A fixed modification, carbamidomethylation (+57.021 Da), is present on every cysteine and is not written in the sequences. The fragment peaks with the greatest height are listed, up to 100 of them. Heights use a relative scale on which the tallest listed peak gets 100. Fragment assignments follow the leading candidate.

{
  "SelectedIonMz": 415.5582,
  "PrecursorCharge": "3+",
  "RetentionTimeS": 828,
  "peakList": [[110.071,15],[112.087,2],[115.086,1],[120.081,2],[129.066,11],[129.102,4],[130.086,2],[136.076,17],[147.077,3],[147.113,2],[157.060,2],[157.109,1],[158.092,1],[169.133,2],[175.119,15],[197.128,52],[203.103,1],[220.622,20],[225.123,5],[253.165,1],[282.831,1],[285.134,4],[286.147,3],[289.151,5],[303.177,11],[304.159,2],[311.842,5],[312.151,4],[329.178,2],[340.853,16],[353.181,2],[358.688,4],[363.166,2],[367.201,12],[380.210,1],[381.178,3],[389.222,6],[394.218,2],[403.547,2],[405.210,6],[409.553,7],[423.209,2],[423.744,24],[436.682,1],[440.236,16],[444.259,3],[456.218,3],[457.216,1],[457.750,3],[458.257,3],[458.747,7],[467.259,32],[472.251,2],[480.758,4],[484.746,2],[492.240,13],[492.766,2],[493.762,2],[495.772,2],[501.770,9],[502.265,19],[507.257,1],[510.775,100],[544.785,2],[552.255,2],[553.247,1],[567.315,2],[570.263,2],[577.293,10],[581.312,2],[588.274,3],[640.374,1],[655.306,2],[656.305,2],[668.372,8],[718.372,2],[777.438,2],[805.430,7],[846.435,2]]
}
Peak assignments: y1 = 175.119; y2 = 303.177; y3 = 440.236; y3++ = 220.622; y4 = 577.293; y4++ = 289.151; y5++ = 367.201; y6++ = 423.744; y7++ = 467.259; y7+++ = 311.842; y8++ = 510.775; y8+++ = 340.853; y9++ = 567.315; b2 = 225.123; b6 = 668.372; b7 = 805.430; y1-H2O = 157.109; y1-NH3 = 158.092; y2-NH3 = 286.147; y3-NH3 = 423.209; y5-NH3++ = 358.688; y7-H2O++ = 458.257; y7-NH3++ = 458.747; y8-H2O++ = 501.770; y8-NH3++ = 502.265; b4-H2O = 381.178; b7-H2O++ = 394.218; a2 = 197.128; a6 = 640.374; a7 = 777.438; parent-H2O+++ = 409.553; internal SSLR = 444.259; imm. H = 110.071; imm. R-NH3 = 112.087
Ranked matches:
1. [-17.0265]-QISSLRHHQR (0.99)
Formula: C52H85N21O15
Calculated monoisotopic mass: 1243.6534 Da
Share of listed intensity explained: 76%
Bond coverage: 9 of 9

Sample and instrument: Sample details: run type: standard; material: synthetic tryptic peptide pool. Peptides were fragmented with HCD and the spectra were recorded on Orbitrap Fusion ETD. Source: synthetic peptides.